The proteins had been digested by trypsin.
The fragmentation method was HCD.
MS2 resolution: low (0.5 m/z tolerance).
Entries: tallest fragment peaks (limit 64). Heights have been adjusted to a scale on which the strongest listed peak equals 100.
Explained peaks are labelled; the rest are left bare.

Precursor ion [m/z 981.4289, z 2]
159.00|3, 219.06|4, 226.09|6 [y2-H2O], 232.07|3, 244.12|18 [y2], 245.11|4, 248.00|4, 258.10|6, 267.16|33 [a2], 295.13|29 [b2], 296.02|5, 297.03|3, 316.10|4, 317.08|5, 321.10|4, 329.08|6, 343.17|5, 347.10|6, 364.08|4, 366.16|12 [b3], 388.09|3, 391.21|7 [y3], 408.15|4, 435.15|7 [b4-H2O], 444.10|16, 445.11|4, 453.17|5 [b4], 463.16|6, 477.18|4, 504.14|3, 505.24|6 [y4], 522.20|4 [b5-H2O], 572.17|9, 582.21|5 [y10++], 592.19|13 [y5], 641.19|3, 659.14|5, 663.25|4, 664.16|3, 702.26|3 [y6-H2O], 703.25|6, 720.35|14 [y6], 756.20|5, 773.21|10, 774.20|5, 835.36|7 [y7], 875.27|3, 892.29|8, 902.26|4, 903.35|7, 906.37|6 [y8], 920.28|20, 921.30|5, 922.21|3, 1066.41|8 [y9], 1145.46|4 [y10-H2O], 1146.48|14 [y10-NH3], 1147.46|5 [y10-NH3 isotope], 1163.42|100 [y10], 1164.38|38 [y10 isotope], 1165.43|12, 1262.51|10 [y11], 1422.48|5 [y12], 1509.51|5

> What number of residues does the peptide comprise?
The peptide has 17 residues.

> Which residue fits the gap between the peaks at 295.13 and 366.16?
Measured gap 71.03 versus residue mass 71.04: a match to alanine (A).

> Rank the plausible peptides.
FFASSC(+57.02)VPC(+57.02)ADQSNFPK (99%)

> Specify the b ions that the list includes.
b2, b3 and b4.

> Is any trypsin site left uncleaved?
No, none.

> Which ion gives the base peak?
The ion y10 accounts for m/z 1163.42: the last 10 residues (PCADQSNFPK), charge 1+.